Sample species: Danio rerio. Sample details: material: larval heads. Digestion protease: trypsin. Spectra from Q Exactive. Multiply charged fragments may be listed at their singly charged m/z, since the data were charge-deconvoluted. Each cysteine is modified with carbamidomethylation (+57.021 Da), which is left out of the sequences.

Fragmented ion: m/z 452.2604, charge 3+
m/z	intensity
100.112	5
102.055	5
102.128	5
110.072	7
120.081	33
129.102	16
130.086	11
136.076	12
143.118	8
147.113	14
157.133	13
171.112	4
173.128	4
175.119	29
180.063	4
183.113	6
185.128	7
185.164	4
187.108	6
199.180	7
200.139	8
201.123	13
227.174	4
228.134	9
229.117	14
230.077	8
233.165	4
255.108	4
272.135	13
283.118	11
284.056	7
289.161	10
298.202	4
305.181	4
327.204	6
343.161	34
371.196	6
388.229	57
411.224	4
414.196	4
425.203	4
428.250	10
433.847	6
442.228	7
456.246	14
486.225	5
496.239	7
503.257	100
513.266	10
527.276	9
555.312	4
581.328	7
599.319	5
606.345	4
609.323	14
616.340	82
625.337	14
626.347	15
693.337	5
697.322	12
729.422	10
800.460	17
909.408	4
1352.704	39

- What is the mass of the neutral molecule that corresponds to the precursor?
  Mass (neutral) 1353.759 Da, computed as (m/z − 1.00728) × 3.

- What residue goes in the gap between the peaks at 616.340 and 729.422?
  A residue mass of 113.084, that of leucine or isoleucine (L/I), matches the observed gap of 113.082.

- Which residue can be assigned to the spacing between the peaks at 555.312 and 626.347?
  Difference 71.035, in line with alanine (A) (residue mass 71.037).

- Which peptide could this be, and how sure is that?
  LDNLVAILDVNR (99%)

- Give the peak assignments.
  175.119	y1
289.161	y2
388.229	y3
503.257	y4
616.340	y5
729.422	y6
800.460	y7
229.117	b2
343.161	b3
456.246	b4
555.312	b5
626.347	b6
272.135	y2-NH3
486.225	y4-NH3
599.319	y5-NH3
609.323	b6-NH3
201.123	a2
428.250	a4
143.118	internal-VA-CO
157.133	internal-AI-CO
171.112	internal-VA
185.128	internal-AI
199.180	internal-IL-CO
200.139	internal-NL-CO
227.174	internal-IL
228.134	internal-NL
230.077	internal-DN
327.204	internal-NLV
442.228	internal-DNLV

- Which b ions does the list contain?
  b2, b3, b4, b5 and b6.